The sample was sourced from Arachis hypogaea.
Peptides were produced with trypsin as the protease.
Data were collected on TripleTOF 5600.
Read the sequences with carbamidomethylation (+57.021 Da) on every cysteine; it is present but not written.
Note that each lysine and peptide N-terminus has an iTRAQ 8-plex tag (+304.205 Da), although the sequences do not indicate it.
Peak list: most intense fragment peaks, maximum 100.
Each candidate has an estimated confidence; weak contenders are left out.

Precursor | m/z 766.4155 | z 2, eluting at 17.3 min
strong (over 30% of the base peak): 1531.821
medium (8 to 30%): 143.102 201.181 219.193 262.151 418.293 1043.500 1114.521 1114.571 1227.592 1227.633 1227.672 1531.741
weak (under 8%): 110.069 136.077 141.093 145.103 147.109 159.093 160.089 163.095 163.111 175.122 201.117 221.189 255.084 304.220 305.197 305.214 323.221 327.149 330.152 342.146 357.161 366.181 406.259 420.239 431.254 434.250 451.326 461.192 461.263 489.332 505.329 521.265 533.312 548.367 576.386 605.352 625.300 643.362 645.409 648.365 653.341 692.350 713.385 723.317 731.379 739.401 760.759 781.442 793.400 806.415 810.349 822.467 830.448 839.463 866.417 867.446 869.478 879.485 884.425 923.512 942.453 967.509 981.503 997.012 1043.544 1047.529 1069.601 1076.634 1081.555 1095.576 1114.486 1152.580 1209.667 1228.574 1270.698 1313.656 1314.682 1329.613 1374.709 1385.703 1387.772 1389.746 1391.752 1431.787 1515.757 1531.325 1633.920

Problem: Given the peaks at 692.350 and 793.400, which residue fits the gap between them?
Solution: The separation is 101.050, consistent with threonine (T) at residue mass 101.048.

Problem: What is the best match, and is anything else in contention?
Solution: LASYTTTVESR (99%)

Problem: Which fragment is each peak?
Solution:
| m/z | ion |
|---|---|
| 1531.82 | precursor |
| 418.29 | b1 |
| 262.15 | y2 |
| 1114.52 | y10 |
| 1043.50 | y9 |
| 305.21 | intact tag |
| 489.33 | b2 |
| 793.40 | y7 |
| 136.08 | immonium Y |
| 175.12 | y1 |
| 1270.70 | b9 |
| 548.37 | a3 |
| 822.47 | b5-H2O |
| 692.35 | y6 |
| 923.51 | b6-H2O |